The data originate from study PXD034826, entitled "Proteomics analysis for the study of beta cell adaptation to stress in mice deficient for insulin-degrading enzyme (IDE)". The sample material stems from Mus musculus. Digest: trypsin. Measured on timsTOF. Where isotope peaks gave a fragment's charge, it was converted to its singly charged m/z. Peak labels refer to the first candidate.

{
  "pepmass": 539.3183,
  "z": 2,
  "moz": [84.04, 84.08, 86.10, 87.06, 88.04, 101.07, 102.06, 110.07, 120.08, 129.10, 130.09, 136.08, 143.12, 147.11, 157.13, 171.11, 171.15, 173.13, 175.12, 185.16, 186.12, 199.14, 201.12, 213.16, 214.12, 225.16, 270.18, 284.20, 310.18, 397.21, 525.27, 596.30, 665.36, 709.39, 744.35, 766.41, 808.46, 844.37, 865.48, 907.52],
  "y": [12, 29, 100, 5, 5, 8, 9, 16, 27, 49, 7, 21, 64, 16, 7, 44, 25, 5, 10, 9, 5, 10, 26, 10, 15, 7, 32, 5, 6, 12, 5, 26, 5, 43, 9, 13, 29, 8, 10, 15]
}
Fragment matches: Q-NH3 immonium = 84.04; K-NH3 immonium = 84.08; L/I immonium = 86.10; Q immonium = 101.07; y1-H2O+ = 129.10; y1-NH3+ = 130.09; Y immonium = 136.08; a2+ = 143.12; y1+ = 147.11; b2+ = 171.11; int(VV-CO) = 171.15; int(IV-CO) = 185.16; int(VV) = 199.14; int(IV) = 213.16; b3+ = 270.18; int(VLA) = 284.20; y2+ = 310.18; y3+ = 397.21; y4+ = 525.27; y5+ = 596.30; y6+ = 709.39; y7+ = 808.46; y8+ = 907.52
Sequence: GIVVLAQSYK
Confidence: firm
Chemical formula: C50H84N12O14; Error: -0.9 ppm; Matched intensity: 76%; Bond coverage: 8 of 9; Source protein: Aldo-keto reductase family 1, member C19 (Akr1c19, G3X9Y6); Location: 264-273; Precursor neutral mass: 1076.622 Da; Residues the ladder does not order: G1-I2